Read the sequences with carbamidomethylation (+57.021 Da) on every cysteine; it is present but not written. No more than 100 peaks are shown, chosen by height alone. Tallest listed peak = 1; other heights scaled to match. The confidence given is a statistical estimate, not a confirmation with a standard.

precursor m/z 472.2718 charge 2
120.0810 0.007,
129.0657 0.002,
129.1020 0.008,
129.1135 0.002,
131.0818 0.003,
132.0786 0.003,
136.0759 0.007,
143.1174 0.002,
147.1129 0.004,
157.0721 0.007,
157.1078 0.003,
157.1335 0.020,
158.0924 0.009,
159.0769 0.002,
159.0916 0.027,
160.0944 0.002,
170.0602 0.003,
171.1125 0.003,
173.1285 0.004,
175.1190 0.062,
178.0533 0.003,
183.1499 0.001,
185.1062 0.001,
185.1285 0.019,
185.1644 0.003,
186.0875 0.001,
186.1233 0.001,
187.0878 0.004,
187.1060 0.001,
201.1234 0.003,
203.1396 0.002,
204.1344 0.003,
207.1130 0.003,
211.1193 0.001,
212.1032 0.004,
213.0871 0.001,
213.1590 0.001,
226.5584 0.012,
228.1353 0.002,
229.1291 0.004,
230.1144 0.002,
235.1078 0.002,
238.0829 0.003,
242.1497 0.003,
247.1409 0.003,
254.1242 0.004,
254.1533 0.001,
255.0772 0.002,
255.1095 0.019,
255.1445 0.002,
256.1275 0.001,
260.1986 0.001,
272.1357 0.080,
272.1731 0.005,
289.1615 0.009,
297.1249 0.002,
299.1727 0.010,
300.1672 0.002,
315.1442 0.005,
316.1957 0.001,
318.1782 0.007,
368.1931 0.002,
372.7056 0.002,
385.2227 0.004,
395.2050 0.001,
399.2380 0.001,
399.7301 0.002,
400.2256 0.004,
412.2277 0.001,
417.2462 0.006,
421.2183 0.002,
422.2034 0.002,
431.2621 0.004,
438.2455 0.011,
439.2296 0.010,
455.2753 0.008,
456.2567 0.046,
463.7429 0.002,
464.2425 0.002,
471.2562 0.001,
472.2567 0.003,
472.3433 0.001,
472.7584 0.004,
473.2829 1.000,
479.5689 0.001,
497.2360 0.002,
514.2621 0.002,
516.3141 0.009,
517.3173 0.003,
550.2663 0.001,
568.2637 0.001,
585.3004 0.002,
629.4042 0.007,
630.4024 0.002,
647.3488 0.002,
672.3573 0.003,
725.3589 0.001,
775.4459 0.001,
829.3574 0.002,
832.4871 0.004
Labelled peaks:
y1 +K: 147.1129
y2 +G: 204.1344
y3 +N: 318.1782
y4 +V: 417.2462
y5 +V: 516.3141
y6 +I: 629.4042
b2 +GA: 129.0657
b3 +W: 315.1442
y1-H2O: 129.1020
y2-H2O: 186.1233
y2-NH3: 187.1060
y3-H2O: 300.1672
y4-H2O: 399.2380
y7-NH3++: 399.7301
imm(W): 159.0916
imm(W) iso1: 160.0944
y5 iso1: 517.3173
y6 iso1: 630.4024
Rank 1: GAWIVVNGK (high)
PTMs: none; Calculated monoisotopic mass: 942.5287 Da; Mass error: +0.4 ppm; Share of listed intensity explained: 6%; Specificity: one end was not made by the enzyme

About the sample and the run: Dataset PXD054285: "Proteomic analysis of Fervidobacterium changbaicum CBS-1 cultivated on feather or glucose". Taxon: Fervidobacterium changbaicum. Recorded for this sample: strain: CBS-1; genome: CP026721. The digesting enzyme was trypsin. Instrument: Orbitrap Exploris 480.